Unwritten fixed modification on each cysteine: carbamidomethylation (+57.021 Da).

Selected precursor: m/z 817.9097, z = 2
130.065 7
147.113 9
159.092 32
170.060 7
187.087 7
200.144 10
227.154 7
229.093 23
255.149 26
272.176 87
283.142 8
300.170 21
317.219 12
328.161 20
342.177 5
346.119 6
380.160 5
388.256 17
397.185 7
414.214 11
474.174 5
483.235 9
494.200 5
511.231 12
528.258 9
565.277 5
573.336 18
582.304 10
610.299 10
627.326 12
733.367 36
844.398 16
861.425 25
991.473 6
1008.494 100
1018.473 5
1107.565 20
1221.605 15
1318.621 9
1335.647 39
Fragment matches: 1008.494 (y9), 272.176 (a2), 1335.647 (y12), 733.367 (y7), 159.092 (imm(W)), 861.425 (y8), 229.093 (int(NN)), 300.170 (b2), 328.161 (int(NNV)), 1107.565 (y10), 573.336 (y6), 388.256 (y4), 844.398 (y8-NH3), 1221.605 (y11), 317.219 (y3), 511.231 (b4-NH3), 627.326 (b5), 414.214 (b3), 610.299 (b5-NH3), 528.258 (b4), 147.113 (y1), 397.185 (b3-NH3), 346.119 (int(QCG)), 991.473 (y9-NH3), 342.177 (int(INN)), 474.174 (int(QCGQ))
Sequence: WINNVFQCGQAGIK (prob. 0.99)
Modifications: only the fixed ones; Elemental formula: C73H111N21O20S; Theoretical neutral mass: 1633.8035 Da; Explained intensity: 83%; Bonds covered: 10 of 13; Neutral mass: 1633.805 Da; Residues whose order the peaks leave open: W1-I2, G9-Q10, G12-I13

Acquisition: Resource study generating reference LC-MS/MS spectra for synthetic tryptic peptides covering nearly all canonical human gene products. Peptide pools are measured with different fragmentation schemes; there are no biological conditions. Peptides were fragmented with HCD. The sample consists of synthetic peptides.